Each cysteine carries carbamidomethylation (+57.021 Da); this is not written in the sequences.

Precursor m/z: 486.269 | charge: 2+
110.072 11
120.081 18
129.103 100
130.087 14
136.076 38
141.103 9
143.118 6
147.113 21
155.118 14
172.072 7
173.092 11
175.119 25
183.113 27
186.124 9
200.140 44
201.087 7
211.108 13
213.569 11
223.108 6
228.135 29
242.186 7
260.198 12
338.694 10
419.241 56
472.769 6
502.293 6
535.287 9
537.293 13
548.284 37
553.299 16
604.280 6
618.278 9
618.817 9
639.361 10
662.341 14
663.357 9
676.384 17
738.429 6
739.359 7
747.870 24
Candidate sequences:
* (pyro)-QALKEPFR (very high, 98%)
Calculated mass: 970.5236 Da
Intensity explained: 27%
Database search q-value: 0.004
Species: Danio rerio
Observed mass: 970.523 Da
Fragment annotation: 175.119 = y1 +R | 419.241 = y3 +PF | 548.284 = y4 +E | 676.384 = y5 +K | 338.694 = y5^2 | 553.299 = b5 | 535.287 = b5-H2O | 120.081 = Imm-F

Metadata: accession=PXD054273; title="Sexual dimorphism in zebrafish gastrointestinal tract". Organism(s): Danio rerio. The proteins were cleaved with trypsin. The fragmentation method was HCD, and the measurements were made on Q Exactive HF.